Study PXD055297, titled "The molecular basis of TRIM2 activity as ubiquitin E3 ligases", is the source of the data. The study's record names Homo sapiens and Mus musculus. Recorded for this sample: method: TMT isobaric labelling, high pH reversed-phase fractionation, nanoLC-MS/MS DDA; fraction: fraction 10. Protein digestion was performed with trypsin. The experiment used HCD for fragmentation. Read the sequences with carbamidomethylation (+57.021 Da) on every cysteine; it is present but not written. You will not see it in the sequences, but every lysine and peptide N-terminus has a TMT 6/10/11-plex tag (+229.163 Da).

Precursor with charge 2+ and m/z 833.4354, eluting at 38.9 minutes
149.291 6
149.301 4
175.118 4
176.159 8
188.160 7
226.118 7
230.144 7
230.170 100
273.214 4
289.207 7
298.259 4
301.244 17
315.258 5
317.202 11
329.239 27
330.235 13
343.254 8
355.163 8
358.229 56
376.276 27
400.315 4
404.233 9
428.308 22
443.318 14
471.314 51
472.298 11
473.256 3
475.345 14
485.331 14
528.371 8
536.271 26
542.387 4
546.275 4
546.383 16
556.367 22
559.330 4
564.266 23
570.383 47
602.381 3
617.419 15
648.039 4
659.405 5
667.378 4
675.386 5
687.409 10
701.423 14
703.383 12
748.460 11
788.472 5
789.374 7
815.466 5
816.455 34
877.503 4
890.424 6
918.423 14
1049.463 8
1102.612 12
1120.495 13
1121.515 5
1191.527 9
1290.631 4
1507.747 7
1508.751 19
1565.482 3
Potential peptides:
#1 SSCPQEMAAVK, 99%
PTMs: only the fixed ones
Molecular formula: C64[13C]8H122N16[15N]2O22S2
Theoretical neutral mass: 1664.8632 Da
Matched intensity: 40%
Bond coverage: 9 of 10
Cleavage: one end was not made by the enzyme
Order taken from the database: P4-Q5
Fragment ions:
149.291 6 ?
149.301 4 ?
175.118 4 ?
176.159 8 ?
188.160 7 ?
226.118 7 ?
230.144 7 ?
230.170 100 cleaved tag
273.214 4 ?
289.207 7 a1
298.259 4 ?
301.244 17 ?
315.258 5 ?
317.202 11 b1
329.239 27 ?
330.235 13 ?
343.254 8 ?
355.163 8 internal-PQE
358.229 56 ?
376.276 27 y1
400.315 4 ?
404.233 9 b2
428.308 22 ?
443.318 14 ?
471.314 51 ?
472.298 11 ?
473.256 3 ?
475.345 14 y2
485.331 14 ?
528.371 8 y3-H2O
536.271 26 a3
542.387 4 ?
546.275 4 ?
546.383 16 y3
556.367 22 ?
559.330 4 ?
564.266 23 b3
570.383 47 ?
602.381 3 ?
617.419 15 y4
648.039 4 ?
659.405 5 ?
667.378 4 ?
675.386 5 ?
687.409 10 ?
701.423 14 ?
703.383 12 ?
748.460 11 y5
788.472 5 ?
789.374 7 b5
815.466 5 ?
816.455 34 ?
877.503 4 y6
890.424 6 a6
918.423 14 b6
1049.463 8 b7
1102.612 12 y8
1120.495 13 b8
1121.515 5 ?
1191.527 9 b9
1290.631 4 ?
1507.747 7 ?
1508.751 19 ?
1565.482 3 ?